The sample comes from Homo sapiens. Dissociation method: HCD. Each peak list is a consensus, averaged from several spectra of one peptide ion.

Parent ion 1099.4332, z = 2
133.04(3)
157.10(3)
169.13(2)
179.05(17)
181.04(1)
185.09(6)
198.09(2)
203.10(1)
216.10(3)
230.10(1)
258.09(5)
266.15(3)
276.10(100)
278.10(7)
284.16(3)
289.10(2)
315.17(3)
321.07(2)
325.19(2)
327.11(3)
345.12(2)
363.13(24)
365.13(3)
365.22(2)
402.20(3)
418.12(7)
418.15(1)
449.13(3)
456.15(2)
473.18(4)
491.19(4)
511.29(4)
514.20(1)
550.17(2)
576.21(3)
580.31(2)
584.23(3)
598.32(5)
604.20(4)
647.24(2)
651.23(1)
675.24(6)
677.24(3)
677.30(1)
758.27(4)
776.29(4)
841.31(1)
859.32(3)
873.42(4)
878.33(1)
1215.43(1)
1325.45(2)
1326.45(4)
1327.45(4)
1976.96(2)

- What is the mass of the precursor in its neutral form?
  Subtract 1.00728 from the m/z and multiply the result by 2: 2196.852 Da.

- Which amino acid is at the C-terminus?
  That is cysteine (C).

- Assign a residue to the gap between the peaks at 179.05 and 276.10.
  The distance between the peaks is 97.05, which fits the residue mass of proline (P), 97.05.

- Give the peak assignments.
  179.05 [y1] | 276.10 [y2] | 363.13 [y3] | 491.19 [y4] | 677.30 [y6] | 873.42 [y8] | 258.09 [b2] | 418.12 [b3] | 604.20 [b4] | 675.24 [b5] | 776.29 [b6] | 1325.45 [b10] | 345.12 [y3-H2O] | 473.18 [y4-H2O] | 758.27 [b6-H2O] | 859.32 [b7-H2O] | 230.10 [a2] | 576.21 [a4] | 647.24 [a5] | 157.10 [int(SP-CO)] | 185.09 [int(SP)] | 198.09 [int(QS-H2O)] | 203.10 [int(TT)] | 216.10 [int(QS)] | 266.15 [int(PVS-H2O)] | 284.16 [int(PVS)] | 289.10 [int(C[+57.0215]Q)] | 315.17 [int(SVQ)] | 321.07 [int(C[+57.0215]C[+57.0215])] | 325.19 [int(QPV)] | 402.20 [int(SVQS)] | 418.15 [int(C[+57.0215]WA)] | 449.13 [int(C[+57.0215]C[+57.0215]Q)] | 511.29 [int(PVSVQ)] | 550.17 [int(TC[+57.0215]C[+57.0215]Q)] | 598.32 [int(PVSVQS)] | 133.04 [immonium C(cam)]

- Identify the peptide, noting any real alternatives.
  PC[+57.0215]C[+57.0215]WATTC[+57.0215]C[+57.0215]QPVSVQSPC[+57.0215] (confidence 0.99)

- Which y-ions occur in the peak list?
  y1, y2, y3, y4, y6 and y8.

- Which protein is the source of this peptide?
  Keratin-associated protein 2-1 (KRTAP2-1, Q9BYU5), residues 91 to 108; number of other genes with the same peptide: 3.

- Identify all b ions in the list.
  b2, b3, b4, b5, b6 and b10.

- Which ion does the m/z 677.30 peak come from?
  The signal at m/z 677.30 is annotated y6: the last 6 residues (SVQSPC), charge 1+.